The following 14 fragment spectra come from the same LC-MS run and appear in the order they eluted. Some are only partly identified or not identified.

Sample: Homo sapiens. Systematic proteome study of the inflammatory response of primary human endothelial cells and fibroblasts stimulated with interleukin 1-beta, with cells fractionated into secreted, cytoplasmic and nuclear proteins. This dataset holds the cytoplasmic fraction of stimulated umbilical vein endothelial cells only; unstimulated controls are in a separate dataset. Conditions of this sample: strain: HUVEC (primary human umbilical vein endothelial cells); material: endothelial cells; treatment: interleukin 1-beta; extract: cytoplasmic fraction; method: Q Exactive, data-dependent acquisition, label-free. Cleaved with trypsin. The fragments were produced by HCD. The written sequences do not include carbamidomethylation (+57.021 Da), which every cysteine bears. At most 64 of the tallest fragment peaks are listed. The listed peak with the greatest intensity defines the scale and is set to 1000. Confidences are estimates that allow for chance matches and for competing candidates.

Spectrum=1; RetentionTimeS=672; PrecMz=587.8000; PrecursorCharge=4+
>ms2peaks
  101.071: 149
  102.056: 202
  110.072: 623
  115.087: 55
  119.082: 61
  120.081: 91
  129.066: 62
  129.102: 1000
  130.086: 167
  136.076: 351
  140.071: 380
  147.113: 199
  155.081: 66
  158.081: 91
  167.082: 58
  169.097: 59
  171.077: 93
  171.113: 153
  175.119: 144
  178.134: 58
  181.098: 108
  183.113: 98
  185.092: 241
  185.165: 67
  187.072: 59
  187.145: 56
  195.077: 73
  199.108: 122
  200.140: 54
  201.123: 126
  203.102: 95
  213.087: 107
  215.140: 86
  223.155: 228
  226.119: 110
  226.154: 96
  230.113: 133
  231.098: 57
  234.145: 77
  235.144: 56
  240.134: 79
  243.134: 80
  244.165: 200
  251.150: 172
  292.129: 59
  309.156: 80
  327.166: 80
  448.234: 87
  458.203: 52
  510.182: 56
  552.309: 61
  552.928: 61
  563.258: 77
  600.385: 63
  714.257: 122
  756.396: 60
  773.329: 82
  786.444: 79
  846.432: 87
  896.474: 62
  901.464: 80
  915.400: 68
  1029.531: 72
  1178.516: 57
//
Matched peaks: 147.113 = y1 +K, 234.145 = y2 +S, 600.385 = y5 +RPL, 786.444 = y7 +AD, 901.464 = y8 +D, 1029.531 = y9 +Q, 846.432 = y14^2, 231.098 = b2 +ET, 129.102 = y1-18, 130.086 = y1-17, 756.396 = y13-17^2, 213.087 = b2-18, 102.056 = a1, 203.102 = a2, 101.071 = imm(Q), 136.076 = imm(Y)
Candidate: ETPTQ[Deamidated]VYQKDKQDADRPLSK (possible) / ETPTQVYQ[Deamidated]KDKQDADRPLSK (unlikely) / ETPTQVYQKDKQDADRPLSK as its M+1 isotope (unlikely)
Species: Homo sapiens

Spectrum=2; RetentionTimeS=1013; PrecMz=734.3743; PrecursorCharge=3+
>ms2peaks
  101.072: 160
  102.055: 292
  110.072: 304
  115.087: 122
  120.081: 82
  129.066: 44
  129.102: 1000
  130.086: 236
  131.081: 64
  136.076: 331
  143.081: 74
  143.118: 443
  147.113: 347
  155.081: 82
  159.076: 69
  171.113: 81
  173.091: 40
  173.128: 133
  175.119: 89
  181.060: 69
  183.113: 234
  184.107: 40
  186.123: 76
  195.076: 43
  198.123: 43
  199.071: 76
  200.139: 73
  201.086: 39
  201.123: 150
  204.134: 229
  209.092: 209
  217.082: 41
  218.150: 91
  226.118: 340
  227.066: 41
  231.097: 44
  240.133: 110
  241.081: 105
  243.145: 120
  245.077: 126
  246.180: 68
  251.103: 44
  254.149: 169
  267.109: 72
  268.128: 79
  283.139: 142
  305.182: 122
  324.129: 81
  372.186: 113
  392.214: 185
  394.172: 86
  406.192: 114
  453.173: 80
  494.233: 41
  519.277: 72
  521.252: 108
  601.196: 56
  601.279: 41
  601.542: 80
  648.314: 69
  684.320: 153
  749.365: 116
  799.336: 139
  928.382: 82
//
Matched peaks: 147.113 = y1 +K, 204.134 = y2 +G, 406.192 = y4 +SD, 519.277 = y5 +L, 648.314 = y6 +E, 749.365 = y7 +T, 243.145 = b2 +NK, 372.186 = b3 +E, 129.102 = y1-18, 130.086 = y1-17, 186.123 = y2-18, 226.118 = b2-17, 283.139 = internal GPQ, 101.072 = imm(Q), 102.055 = imm(E)
Candidate: NKEGPQVSENLQKTELSDGK (probable)
Mods: none; Molecular formula: C91H153N27O36; Mass error: +1.8 ppm; Explained intensity: 40%; Species: Homo sapiens; Order taken from the database: N1-K2, G4-K13, S17-D18
Likely also present: GLGEHEM[Oxidation]EEDEEDYESSAK (3+), giving 171.113 = b2, 218.150 = y2, 305.182 = y3, 392.214 = y4, 494.233 = b5, 521.252 = y5, 684.320 = y6, 928.382 = y8

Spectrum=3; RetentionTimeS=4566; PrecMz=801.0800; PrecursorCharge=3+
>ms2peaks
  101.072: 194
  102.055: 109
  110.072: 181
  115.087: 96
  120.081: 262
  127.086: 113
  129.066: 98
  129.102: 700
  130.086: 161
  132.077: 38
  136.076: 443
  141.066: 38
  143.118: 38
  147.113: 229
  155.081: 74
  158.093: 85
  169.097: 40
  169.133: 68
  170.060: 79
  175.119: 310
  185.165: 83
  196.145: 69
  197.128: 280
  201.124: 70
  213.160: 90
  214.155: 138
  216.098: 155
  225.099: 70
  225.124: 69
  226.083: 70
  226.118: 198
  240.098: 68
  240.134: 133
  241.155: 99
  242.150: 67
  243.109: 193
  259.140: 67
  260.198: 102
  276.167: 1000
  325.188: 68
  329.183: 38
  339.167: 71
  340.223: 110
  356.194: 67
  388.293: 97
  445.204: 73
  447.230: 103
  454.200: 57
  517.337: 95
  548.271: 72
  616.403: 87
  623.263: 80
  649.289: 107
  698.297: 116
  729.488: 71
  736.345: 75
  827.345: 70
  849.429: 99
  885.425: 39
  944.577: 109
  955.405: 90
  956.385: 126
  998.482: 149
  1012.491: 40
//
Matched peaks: 147.113 = y1 +K, 260.198 = y2 +L, 388.293 = y3 +K, 517.337 = y4 +E, 616.403 = y5 +V, 729.488 = y6 +L, 944.577 = y8 +SQ, 242.150 = b2 +QL, 129.102 = y1-18, 130.086 = y1-17, 225.124 = b2-17, 339.167 = b3-18, 698.297 = b6-17, 827.345 = b7-17, 955.405 = b8-18, 956.385 = b8-17, 101.072 = a1, 214.155 = a2, 329.183 = a3, 356.194 = internal INQ, 102.055 = imm(E)
Candidate: QLDDKDEEINQQSQLVEKLK as its M+1 isotope (probable)
Mods: none; Molecular formula: C101H170N28O39; Explained intensity: 33%; Species: Homo sapiens; Order taken from the database: Q1-L2, D3-Q12, S13-Q14

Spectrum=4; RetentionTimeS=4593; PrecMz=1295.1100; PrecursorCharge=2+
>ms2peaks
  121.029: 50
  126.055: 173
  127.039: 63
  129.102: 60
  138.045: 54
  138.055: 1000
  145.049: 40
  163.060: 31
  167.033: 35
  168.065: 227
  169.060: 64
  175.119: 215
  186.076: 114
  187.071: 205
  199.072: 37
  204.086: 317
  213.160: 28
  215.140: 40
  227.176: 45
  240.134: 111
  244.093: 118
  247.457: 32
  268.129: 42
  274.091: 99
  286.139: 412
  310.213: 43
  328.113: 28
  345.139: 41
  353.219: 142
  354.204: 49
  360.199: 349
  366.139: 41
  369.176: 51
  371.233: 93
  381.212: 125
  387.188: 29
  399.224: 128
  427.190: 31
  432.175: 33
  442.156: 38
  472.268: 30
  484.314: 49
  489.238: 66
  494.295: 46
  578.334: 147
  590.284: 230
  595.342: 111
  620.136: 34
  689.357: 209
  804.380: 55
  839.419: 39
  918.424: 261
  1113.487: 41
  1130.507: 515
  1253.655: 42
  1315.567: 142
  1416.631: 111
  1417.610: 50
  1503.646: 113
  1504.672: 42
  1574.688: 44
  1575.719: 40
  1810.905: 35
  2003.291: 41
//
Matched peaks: 175.119 = y1 +R, 360.199 = y3 +GQ, 489.238 = y4 +E, 590.284 = y5 +T, 689.357 = y6 +V, 804.380 = y7 +D, 918.424 = y8 +N, 1130.507 = y10 +PD, 1315.567 = y12 +GQ, 1416.631 = y13 +T, 1503.646 = y14 +S, 1574.688 = y15 +A, 187.071 = b2 +EG, 286.139 = b3 +V, 399.224 = b4 +I, 1113.487 = y10-17, 169.060 = b2-18, 268.129 = b3-18, 381.212 = b4-18, 494.295 = b5-18, 595.342 = b6-18, 839.419 = b8-17, 213.160 = internal VI, 215.140 = internal LT, 227.176 = internal IL, 244.093 = internal NE, 345.139 = internal TNE, 387.188 = internal VTEG, 442.156 = internal PDND
Candidate: EGVILTNESAASTGQPDNDVTEGQR as its M+1 isotope (probable)
Mods: none; Molecular formula: C104H170N32O45; Explained intensity: 53%; Species: Homo sapiens; Order taken from the database: E1-G2, L5-A10, G14-Q15, P16-D17, G23-Q24

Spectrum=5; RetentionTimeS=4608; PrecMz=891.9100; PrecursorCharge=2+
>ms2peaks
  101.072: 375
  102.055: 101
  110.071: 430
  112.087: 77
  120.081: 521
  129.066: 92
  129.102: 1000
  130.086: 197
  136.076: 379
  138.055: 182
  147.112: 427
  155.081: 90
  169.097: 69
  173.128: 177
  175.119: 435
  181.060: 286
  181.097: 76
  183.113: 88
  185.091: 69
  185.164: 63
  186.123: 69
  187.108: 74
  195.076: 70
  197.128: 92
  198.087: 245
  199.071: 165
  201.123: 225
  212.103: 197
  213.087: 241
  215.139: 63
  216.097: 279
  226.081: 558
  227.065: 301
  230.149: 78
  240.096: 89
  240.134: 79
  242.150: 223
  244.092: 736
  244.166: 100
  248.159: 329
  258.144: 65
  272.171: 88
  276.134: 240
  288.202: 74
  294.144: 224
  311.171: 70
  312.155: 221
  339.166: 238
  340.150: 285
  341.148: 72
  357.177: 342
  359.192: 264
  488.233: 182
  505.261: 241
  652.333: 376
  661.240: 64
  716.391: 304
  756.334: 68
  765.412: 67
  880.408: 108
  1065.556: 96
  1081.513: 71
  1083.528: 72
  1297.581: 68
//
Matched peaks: 147.112 = y1 +K, 248.159 = y2 +T, 505.261 = y4 +QE, 652.333 = y5 +F, 765.412 = y6 +I, 1081.513 = y9 +NSD, 1297.581 = y11 +TD, 244.092 = b2 +QD, 357.177 = b3 +I, 129.102 = y1-18, 130.086 = y1-17, 230.149 = y2-18, 359.192 = y3-18, 488.233 = y4-17, 226.081 = b2-18, 227.065 = b2-17, 339.166 = b3-18, 340.150 = b3-17, 101.072 = a1, 216.097 = a2, 242.150 = internal IQ, 276.134 = internal FQ, 102.055 = imm(E), 120.081 = imm(F)
Candidate: QDIQTDNSDIFQETK as its M+1 isotope (possible) / QDIQ[Deamidated]TDNSDIFQETK (unlikely)
The extra dalton could be deamidation or an isotope peak.
Species: Homo sapiens

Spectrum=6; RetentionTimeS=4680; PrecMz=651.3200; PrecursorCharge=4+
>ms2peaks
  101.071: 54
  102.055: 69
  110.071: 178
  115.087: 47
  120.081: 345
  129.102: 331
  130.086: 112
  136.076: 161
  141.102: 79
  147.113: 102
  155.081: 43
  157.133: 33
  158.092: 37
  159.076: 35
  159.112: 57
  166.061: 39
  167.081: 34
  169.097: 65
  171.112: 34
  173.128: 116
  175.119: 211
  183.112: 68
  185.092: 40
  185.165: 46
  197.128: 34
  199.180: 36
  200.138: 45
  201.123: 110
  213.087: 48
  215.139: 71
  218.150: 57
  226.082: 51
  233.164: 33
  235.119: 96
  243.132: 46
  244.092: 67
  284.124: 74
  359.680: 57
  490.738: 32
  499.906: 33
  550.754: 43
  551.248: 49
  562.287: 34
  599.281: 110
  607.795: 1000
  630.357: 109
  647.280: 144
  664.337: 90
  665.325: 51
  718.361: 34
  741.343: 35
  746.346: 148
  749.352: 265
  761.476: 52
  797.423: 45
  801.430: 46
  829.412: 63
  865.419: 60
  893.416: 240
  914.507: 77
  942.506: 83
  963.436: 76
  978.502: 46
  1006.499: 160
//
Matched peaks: 175.119 = y1 +R, 664.337 = y5, 490.738 = y7^2 +CR, 607.795 = y9^2 +PH, 749.352 = y12^2 +PAD, 499.906 = y12^3, 978.502 = y16^2, 647.280 = b5, 746.346 = b6 +V, 893.416 = b7 +F, 1006.499 = b8 +L, 158.092 = y1-17, 963.436 = y7-17, 550.754 = y8-17^2, 599.281 = y9-17^2, 942.506 = b8-64, 865.419 = a7, 141.102 = internal PA-28, 169.097 = internal PA, 185.092 = internal DP-28, 197.128 = internal VP, 213.087 = internal DP, 235.119 = internal PH, 284.124 = internal PAD, 551.248 = internal PHCR, 101.071 = imm(Q), 102.055 = imm(E), 110.071 = imm(H), 120.081 = imm(F), 136.076 = imm(Y)
Candidate: DRVM[Oxidation]EVFLVPADPHCRPTQYR (probable)
Mods: oxidation on M4; Molecular formula: C113H176N34O33S2; Mass error: -2.7 ppm; Explained intensity: 65%; Species: Homo sapiens; Order taken from the database: D1-E5, P10-D12, P13-H14, C15-R16, P17-Y20

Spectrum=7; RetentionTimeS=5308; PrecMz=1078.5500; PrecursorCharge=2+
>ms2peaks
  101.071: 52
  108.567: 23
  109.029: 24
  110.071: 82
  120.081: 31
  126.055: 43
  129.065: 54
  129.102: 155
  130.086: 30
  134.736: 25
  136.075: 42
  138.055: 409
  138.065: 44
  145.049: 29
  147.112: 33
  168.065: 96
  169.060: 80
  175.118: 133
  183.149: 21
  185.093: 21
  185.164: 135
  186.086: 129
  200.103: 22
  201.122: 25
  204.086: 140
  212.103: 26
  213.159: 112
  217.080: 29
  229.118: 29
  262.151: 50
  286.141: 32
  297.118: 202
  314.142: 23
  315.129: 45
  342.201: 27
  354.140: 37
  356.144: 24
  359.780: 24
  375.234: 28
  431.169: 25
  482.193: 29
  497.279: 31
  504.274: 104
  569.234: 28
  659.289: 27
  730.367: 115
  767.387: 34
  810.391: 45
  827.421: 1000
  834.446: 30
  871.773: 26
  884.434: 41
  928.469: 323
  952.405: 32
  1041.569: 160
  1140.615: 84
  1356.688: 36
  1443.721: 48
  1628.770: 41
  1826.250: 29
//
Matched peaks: 175.118 = y1 +R, 262.151 = y2 +S, 375.234 = y3 +I, 504.274 = y4 +E, 730.367 = y6 +PE, 827.421 = y7 +P, 928.469 = y8 +T, 1041.569 = y9 +I, 1140.615 = y10 +V, 1356.688 = y12 +SE, 1443.721 = y13 +S, 213.159 = b2 +IV, 342.201 = b3 +E, 810.391 = y7-17, 185.164 = a2, 186.086 = internal GQ, 201.122 = internal IS, 217.080 = internal SE, 229.118 = internal VE, 286.141 = internal VEG, 297.118 = internal EGQ-18, 314.142 = internal QGQ, 315.129 = internal EGQ, 356.144 = internal PEE, 101.071 = imm(Q)
Candidate: IVEGQGQSSEVITPPEEISR as its M+1 isotope (probable)
Mods: none; Molecular formula: C91H151N25O35; Explained intensity: 62%; Species: Homo sapiens; Order taken from the database: I1-V2, G4-Q7, S9-E10, P15-E16

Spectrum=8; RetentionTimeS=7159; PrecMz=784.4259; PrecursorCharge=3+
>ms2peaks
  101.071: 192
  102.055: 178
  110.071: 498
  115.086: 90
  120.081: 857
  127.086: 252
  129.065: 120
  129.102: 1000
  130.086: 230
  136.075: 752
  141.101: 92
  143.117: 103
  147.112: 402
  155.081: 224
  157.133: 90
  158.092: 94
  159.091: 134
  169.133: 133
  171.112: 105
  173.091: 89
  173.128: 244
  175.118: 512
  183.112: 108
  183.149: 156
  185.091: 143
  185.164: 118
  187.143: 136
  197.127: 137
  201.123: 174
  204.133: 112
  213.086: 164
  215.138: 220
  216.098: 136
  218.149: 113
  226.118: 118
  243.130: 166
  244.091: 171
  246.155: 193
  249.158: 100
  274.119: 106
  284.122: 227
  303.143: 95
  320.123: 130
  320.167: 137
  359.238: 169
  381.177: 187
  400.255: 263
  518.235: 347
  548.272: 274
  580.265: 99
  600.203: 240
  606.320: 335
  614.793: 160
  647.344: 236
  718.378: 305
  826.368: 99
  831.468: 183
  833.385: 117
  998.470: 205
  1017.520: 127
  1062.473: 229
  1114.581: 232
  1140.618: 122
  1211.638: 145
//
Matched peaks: 175.118 = y1 +R, 548.272 = y5, 647.344 = y6 +V, 718.378 = y7 +A, 831.468 = y8 +L, 1017.520 = y10 +GE, 1114.581 = y11 +P, 1211.638 = y12 +P, 606.320 = y12^2, 1140.618 = b11, 158.092 = y1-17, 169.133 = b3-18^2, 101.071 = imm(Q), 102.055 = imm(E)
Candidate: KILEVGGSLQDPPGELAVTANSR (probable)
Mods: none; Molecular formula: C101H171N29O35; Mass error: +2.8 ppm; Explained intensity: 23%; Species: Homo sapiens; Order taken from the database: K1-D11, G14-E15, T19-S22

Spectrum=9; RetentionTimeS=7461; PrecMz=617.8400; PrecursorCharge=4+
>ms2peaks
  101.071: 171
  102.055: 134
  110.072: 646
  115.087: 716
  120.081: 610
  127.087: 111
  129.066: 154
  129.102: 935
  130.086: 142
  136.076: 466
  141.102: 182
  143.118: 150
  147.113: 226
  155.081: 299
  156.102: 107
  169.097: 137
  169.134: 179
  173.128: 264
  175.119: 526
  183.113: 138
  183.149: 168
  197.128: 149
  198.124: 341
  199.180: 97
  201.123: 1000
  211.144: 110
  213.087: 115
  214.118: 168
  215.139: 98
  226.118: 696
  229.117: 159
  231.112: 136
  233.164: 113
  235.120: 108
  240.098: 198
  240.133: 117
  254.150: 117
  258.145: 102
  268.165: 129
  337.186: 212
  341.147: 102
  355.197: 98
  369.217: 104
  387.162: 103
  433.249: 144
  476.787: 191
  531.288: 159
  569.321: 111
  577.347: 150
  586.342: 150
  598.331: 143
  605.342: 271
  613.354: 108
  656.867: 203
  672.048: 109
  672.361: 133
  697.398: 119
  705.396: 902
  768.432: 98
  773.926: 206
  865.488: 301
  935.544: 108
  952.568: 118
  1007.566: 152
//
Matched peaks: 175.119 = y1 +R, 130.086 = y3^3 +GR, 586.342 = y5 +PT, 952.568 = y9, 476.787 = y9^2, 613.354 = y12^2 +SSV, 656.867 = y13^2 +S, 705.396 = y14^2 +P, 773.926 = y15^2 +H, 1007.566 = y20^2, 672.048 = y20^3, 229.117 = b2 +DI, 569.321 = y5-17, 935.544 = y9-17, 201.123 = a2, 240.133 = internal GLS-18, 254.150 = internal PVG, 258.145 = internal GLS, 268.165 = internal PGL, 355.197 = internal PGLS, 605.342 = internal PGLSLH, 101.071 = imm(Q), 110.072 = imm(H)
Candidate: DIPQPGLSLHPSSSVPVGLPTGRR as its M+1 isotope (probable)
Mods: none; Molecular formula: C108H179N33O33; Explained intensity: 39%; Species: Homo sapiens; Order taken from the database: D1-I2, P3-Q4, P5-L9, S13-V15, P16-L19, P20-T21, G22-R23

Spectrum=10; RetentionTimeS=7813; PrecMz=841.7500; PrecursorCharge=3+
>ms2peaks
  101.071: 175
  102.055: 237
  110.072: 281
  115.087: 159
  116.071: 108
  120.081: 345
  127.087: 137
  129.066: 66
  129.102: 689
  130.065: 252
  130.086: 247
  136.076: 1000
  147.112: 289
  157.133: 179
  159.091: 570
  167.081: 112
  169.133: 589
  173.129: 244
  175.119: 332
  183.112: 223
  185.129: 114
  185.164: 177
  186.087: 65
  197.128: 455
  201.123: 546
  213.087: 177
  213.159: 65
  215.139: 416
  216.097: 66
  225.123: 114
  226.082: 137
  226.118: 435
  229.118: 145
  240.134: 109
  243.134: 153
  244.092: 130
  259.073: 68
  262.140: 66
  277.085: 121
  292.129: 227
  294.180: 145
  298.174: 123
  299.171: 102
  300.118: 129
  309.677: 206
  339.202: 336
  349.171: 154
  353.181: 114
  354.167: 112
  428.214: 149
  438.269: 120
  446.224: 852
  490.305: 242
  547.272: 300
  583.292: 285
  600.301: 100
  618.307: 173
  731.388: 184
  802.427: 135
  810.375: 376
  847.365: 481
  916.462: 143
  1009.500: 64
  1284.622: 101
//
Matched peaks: 147.112 = y1 +K, 262.140 = y2 +D, 349.171 = y3 +S, 446.224 = y4 +P, 547.272 = y5 +T, 618.307 = y6 +A, 731.388 = y7 +L, 802.427 = y8 +A, 916.462 = y9 +N, 229.118 = b2 +EV, 129.102 = y1-18, 130.086 = y1-17, 428.214 = y4-18, 600.301 = y6-18, 102.055 = a1, 201.123 = a2, 299.171 = internal NAL, 300.118 = internal PSD, 101.071 = imm(Q), 136.076 = imm(Y), 159.091 = imm(W)
Candidate: EVYQKIETVNESWNALATPSDK as its M+1 isotope (possible) / EVYQKIETVN[Deamidated]ESWNALATPSDK (unlikely) / EVYQ[Deamidated]KIETVNESWNALATPSDK (unlikely)
Species: Homo sapiens

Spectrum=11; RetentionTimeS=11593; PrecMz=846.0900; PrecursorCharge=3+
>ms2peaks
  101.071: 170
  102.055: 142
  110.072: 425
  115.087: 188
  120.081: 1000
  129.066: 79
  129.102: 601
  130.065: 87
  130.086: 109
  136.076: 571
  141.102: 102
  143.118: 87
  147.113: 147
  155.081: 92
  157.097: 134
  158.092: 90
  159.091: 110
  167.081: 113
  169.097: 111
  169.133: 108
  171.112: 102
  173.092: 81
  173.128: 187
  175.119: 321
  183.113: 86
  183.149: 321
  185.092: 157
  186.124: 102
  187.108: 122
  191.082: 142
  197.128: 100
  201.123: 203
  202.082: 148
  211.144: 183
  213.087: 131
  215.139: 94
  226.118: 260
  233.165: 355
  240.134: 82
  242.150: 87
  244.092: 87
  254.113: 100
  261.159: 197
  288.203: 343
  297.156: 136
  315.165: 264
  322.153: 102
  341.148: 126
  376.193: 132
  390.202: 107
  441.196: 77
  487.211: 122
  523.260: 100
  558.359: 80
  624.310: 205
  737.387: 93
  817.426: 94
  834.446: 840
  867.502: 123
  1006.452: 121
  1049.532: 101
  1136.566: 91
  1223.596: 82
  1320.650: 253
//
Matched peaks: 175.119 = y1 +R, 376.193 = y4 +GSG, 523.260 = y5 +F, 624.310 = y6 +T, 737.387 = y7 +L, 834.446 = y8 +P, 1049.532 = y10 +SQ, 1136.566 = y11 +S, 1223.596 = y12 +S, 1320.650 = y13 +P, 202.082 = b2 +NS, 315.165 = b3 +I, 158.092 = y1-17, 817.426 = y8-17, 297.156 = b3-18, 226.118 = internal GAP, 487.211 = internal PSSSQ, 101.071 = imm(Q), 120.081 = imm(F)
Candidate: NSILASSGFGAPLPSSSQPLTFGSGR as its M+1 isotope (probable)
Mods: none; Molecular formula: C111H175N31O37; Explained intensity: 38%; Species: Homo sapiens; Order taken from the database: N1-S2, L4-L13, S17-Q18, G23-G25

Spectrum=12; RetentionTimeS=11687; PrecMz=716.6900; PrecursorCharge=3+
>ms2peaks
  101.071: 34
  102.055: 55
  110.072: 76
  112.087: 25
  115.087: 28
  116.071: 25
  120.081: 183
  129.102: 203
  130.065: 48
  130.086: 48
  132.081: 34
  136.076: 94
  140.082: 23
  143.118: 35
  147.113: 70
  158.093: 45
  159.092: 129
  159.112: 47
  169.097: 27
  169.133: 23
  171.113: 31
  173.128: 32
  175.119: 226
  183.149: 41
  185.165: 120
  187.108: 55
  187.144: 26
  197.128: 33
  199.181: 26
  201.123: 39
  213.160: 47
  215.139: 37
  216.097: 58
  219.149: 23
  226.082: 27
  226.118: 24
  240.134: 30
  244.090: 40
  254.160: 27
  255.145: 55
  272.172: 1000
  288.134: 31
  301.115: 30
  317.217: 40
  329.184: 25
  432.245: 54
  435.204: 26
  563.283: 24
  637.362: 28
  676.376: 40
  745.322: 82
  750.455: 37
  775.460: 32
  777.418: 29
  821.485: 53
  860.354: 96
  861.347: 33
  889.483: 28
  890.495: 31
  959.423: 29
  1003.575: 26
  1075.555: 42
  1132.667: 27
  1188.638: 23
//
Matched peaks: 175.119 = y1 +R, 272.172 = y2 +P, 745.322 = y6, 860.354 = y7 +D, 959.423 = y8 +V, 676.376 = b5, 775.460 = b6 +V, 889.483 = b7 +N, 1075.555 = b9 +EG, 1188.638 = b10 +L, 158.093 = y1-17, 254.160 = y2-18, 255.145 = y2-17, 143.118 = internal GL-28, 171.113 = internal GL, 185.165 = internal LV-28, 187.144 = internal LT-28, 197.128 = internal LT-18, 213.160 = internal LV, 215.139 = internal LT, 288.134 = internal TW, 301.115 = internal NEG, 435.204 = internal TWF, 102.055 = imm(E), 112.087 = imm(R-17), 120.081 = imm(F), 159.092 = imm(W), 890.495 = b7 M+1
Candidate: KLTWFVNEGLVDGWDDPR as its M+1 isotope (probable)
Mods: none; Molecular formula: C99H143N25O29; Explained intensity: 62%; Species: Homo sapiens; Order taken from the database: K1-F5, E8-G9, G13-D16

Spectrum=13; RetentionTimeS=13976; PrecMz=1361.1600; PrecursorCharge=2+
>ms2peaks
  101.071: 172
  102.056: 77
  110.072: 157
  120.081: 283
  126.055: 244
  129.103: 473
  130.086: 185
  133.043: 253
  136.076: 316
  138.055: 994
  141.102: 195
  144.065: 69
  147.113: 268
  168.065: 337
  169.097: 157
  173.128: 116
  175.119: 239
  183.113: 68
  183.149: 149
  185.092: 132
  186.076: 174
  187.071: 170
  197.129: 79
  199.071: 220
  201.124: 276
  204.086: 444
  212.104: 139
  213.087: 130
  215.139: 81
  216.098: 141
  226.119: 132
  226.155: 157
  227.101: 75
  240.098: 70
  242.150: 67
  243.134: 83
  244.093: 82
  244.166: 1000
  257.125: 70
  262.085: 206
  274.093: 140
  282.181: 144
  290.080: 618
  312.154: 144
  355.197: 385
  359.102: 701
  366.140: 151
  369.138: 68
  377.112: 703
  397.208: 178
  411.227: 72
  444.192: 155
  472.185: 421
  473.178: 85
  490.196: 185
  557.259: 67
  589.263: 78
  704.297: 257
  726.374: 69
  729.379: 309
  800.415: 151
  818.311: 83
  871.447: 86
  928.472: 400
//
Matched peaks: 147.113 = y1 +K, 244.166 = y2 +P, 729.379 = y7, 800.415 = y8 +A, 871.447 = y9 +A, 928.472 = y10 +G, 290.080 = b2 +CE, 377.112 = b3 +S, 490.196 = b4 +L, 589.263 = b5 +V, 704.297 = b6 +D, 129.103 = y1-18, 130.086 = y1-17, 226.155 = y2-18, 355.197 = y3-18, 359.102 = b3-18, 472.185 = b4-18, 133.043 = a1, 262.085 = a2, 173.128 = internal SL-28, 183.113 = internal SL-18, 187.071 = internal GE, 201.124 = internal SL, 215.139 = internal EL-28, 216.098 = internal SQ, 227.101 = internal EP, 242.150 = internal QL, 243.134 = internal EL, 244.093 = internal GGE, 257.125 = internal QQ, 101.071 = imm(Q), 102.056 = imm(E), 136.076 = imm(Y)
Candidate: CESLVDIYSQLQQEVGAAGGELEPK as its M+1 isotope (probable)
Mods: only the fixed ones; Molecular formula: C116H186N30O43S; Explained intensity: 60%; Species: Homo sapiens; Order taken from the database: C1-E2, I7-V15, G19-E23

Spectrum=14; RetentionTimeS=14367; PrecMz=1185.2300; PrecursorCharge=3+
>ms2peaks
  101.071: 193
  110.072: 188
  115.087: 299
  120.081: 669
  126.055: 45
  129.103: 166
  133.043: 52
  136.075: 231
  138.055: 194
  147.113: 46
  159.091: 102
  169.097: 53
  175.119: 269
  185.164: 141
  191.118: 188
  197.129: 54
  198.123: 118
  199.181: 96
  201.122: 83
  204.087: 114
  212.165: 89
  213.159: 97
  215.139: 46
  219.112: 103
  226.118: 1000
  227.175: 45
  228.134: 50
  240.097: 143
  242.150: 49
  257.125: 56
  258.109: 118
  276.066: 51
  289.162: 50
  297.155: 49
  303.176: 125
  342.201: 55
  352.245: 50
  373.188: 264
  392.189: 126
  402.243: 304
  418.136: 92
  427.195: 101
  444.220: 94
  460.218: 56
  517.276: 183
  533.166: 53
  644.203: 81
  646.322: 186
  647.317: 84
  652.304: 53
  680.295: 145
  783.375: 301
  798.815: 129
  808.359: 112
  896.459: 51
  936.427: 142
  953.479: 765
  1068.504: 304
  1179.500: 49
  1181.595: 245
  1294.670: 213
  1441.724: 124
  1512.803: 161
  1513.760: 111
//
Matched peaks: 175.119 = y1 +R, 289.162 = y2 +N, 402.243 = y3 +L, 517.276 = y4 +D, 646.322 = y5 +E, 783.375 = y6 +H, 392.189 = y6^2, 896.459 = y7 +L, 953.479 = y8 +G, 1068.504 = y9 +D, 1181.595 = y10 +L, 1294.670 = y11 +L, 1441.724 = y12 +F, 1512.803 = y13 +A, 219.112 = b2 +FA, 444.220 = b4 +PQ, 427.195 = b4-17, 191.118 = a2, 169.097 = internal AP, 198.123 = internal PQ-28, 199.181 = internal LL-28, 226.118 = internal PQ, 227.175 = internal LL, 228.134 = internal LN, 257.125 = internal QQ, 276.066 = internal DC, 297.155 = internal APQ, 342.201 = internal LLD, 373.188 = internal PQF, 460.218 = internal PQFS, 533.166 = internal QDCQ[Deamidated], 101.071 = imm(Q), 110.072 = imm(H), 120.081 = imm(F), 133.043 = imm(C(cam)), 136.075 = imm(Y)
Candidate: FAPQFSGYQQQDCQ[Deamidated]ELLAFLLDGLHEDLNR (unlikely) / FAPQFSGYQQ[Deamidated]QDCQELLAFLLDGLHEDLNR (unlikely) / FAPQFSGYQ[Deamidated]QQDCQELLAFLLDGLHEDLNR (unlikely) / FAPQFSGYQQQ[Deamidated]DCQELLAFLLDGLHEDLNR (unlikely)
The peaks do not settle the modification site.